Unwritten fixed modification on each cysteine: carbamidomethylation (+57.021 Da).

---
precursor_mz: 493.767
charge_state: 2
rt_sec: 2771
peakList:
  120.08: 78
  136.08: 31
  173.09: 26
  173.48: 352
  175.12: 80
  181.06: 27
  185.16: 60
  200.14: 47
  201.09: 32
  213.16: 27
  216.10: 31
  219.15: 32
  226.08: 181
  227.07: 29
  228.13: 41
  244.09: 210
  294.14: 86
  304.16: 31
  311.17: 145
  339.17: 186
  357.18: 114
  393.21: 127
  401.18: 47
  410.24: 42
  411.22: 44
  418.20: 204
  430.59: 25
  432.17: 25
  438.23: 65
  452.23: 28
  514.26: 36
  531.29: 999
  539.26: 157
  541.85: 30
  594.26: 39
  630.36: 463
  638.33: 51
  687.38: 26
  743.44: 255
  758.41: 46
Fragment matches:
  175.12 y1 +R
  304.16 y2 +E
  418.20 y3 +N
  531.29 y4 +I
  630.36 y5 +V
  743.44 y6 +L
  244.09 b2 +EN
  357.18 b3 +L
  401.18 y3-17
  514.26 y4-17
  226.08 b2-18
  227.07 b2-17
  339.17 b3-18
  438.23 b4-18
  216.10 a2
  185.16 LV-28 internal
  200.14 NL-28 internal
  213.16 LV internal
  228.13 NL internal
Rank 1: ENLVINER [very high, 99%]
Elemental formula: C41H71N13O15
Theoretical neutral mass: 985.5193 Da
Matched intensity: 68%
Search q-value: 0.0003
Source protein: ENTH domain-containing protein (CHLRE_09g393136v5, A0A2K3DEC1)
Residues: 268-275

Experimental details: The biological material was derived from Chlamydomonas reinhardtii. Sample conditions: material: soluble secretome of mating gametes; extract: SDS-PAGE gel slice, tryptic digest. Digest: trypsin. Run on Orbitrap Fusion, fragmented with HCD.